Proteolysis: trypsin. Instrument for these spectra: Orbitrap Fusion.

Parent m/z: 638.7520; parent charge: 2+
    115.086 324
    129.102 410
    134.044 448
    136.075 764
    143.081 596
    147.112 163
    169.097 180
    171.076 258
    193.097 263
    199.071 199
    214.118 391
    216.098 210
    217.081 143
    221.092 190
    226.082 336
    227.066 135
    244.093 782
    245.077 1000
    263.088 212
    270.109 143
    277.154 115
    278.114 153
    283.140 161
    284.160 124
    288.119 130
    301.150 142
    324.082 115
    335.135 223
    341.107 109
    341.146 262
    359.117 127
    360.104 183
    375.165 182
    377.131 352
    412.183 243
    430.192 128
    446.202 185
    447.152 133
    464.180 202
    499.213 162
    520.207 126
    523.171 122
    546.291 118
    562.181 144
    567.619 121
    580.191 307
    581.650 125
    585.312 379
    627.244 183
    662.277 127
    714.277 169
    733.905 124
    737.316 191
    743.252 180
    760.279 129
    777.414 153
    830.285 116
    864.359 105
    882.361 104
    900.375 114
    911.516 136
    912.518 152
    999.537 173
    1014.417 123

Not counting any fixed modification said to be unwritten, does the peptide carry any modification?
None.

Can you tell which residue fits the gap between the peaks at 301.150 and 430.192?
Peak-to-peak difference 129.042; matches glutamate (E), residue mass 129.043.

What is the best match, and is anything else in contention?
AAASESYGYNED (prob. 99%)

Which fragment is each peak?
115.086 is a_2+ | 134.044 is y_1+ | 136.075 is immonium Y | 143.081 is b_2+ | 193.097 is internal YG-CO | 199.071 is internal SE-H2O | 214.118 is b_3+ | 216.098 is internal NE-CO | 217.081 is internal SE | 221.092 is internal YG | 226.082 is internal NE-H2O | 244.093 is internal NE | 245.077 is y_2-H2O+ | 263.088 is y_2+ | 270.109 is internal ASE-H2O | 278.114 is internal YN | 283.140 is b_4-H2O+ | 288.119 is internal ASE | 301.150 is b_4+ | 335.135 is internal GYN | 359.117 is y_3-H2O+ | 360.104 is y_3-NH3+ | 377.131 is y_3+ | 412.183 is b_5-H2O+ | 430.192 is b_5+ | 464.180 is internal GYNE | 499.213 is b_6-H2O+ | 523.171 is y_4-NH3+ | 580.191 is y_5-NH3+ | 662.277 is b_7-H2O+ | 737.316 is b_8+ | 743.252 is y_6-NH3+ | 760.279 is y_6+ | 830.285 is y_7-NH3+ | 882.361 is b_9-H2O+ | 900.375 is b_9+ | 1014.417 is b_10+

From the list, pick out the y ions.
y1, y2, y3 and y6.

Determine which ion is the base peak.
m/z: 245.077 | Ion: y_2-H2O+ | Description: the last 2 residues (ED), charge 1+ after loss of water